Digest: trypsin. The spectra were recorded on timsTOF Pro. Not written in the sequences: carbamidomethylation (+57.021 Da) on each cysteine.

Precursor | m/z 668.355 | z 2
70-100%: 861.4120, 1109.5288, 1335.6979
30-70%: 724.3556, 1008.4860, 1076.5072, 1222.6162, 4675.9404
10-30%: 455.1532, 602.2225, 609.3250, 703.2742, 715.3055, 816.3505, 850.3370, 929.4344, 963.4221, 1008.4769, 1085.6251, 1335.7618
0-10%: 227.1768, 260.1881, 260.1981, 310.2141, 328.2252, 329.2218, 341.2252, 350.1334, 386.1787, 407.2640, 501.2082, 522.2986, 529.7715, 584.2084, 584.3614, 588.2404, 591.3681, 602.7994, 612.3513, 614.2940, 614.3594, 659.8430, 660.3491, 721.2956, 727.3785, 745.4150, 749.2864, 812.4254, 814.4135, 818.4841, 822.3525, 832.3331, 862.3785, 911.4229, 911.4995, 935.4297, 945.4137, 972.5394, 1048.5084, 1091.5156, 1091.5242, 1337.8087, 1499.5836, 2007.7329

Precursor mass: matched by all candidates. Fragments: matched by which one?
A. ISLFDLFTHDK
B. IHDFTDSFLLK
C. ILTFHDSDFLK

C, namely ILTFHDSDFLK. Count of matched b and y ions: 1 for A, 6 for B and 16 for C.

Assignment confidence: 99%
Peak labels:
1335.6979: p
1109.5288: y9
861.4120: y7
1222.6162: y10
724.3556: y6
1076.5072: b9
929.4344: b8
609.3250: y5
1008.4769: y8
455.1532: HDSD internal
727.3785: b6
260.1981: y2
612.3513: b5
407.2640: y3
660.3491: p-17^2 isotope
659.8430: p-17^2
227.1768: b2
328.2252: b3
602.7994: y10-18^2
1048.5084: a9
1091.5156: y9-18
310.2141: b3-18
911.4229: b8-18
814.4135: b7
501.2082: TFHD internal
522.2986: y4
350.1334: SDF internal